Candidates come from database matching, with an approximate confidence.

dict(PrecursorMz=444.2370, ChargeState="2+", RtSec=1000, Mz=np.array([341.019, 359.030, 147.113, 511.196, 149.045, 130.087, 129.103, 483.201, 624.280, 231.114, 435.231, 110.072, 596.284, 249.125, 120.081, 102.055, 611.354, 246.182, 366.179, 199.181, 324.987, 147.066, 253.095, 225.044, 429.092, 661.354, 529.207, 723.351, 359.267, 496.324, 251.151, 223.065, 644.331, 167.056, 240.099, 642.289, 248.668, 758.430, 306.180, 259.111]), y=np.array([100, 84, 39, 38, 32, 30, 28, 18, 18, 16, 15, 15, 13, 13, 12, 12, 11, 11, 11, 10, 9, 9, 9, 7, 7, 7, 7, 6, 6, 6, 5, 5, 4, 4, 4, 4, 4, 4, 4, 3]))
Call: EFDHIVK
Match confidence: confident
Alternative assignments: -
Theoretical neutral mass: 886.4549 Da | Error: +5.2 ppm | Bonds covered: 6 of 6 | Source protein: Fumarate hydratase, mitochondrial (FUM1, P08417) | Residues: 202-208 | Observed mass: 886.459 Da | Order taken from the database: none
Marked peaks: a1 (102.06), imm(H) (110.07), imm(F) (120.08), y1-H2O (129.10), y1-NH3 (130.09), y1 (147.11), y2 (246.18), y4(2+) (248.67), a2 (249.13), int HI (251.15), int DH (253.10), b2-H2O (259.11), y5(2+) (306.18), y3 (359.27), int DHI (366.18), precursor-H2O(2+) (435.23), y4 (496.32), b4-H2O (511.20), b4 (529.21), y5 (611.35), b5-H2O (624.28), b5 (642.29), b6-H2O (723.35), y6 (758.43)

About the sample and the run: The sample was taken from Saccharomyces cerevisiae. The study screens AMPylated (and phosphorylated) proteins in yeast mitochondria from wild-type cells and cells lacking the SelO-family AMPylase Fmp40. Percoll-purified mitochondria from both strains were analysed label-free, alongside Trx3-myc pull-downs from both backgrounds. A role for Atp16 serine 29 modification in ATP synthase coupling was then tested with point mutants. Recorded for this sample: material: mitochondria; genotype: wild type; method: Orbitrap Exploris 480, DDA positive mode. The peptides come from proteins digested with trypsin. Tandem mass spectra were obtained by HCD.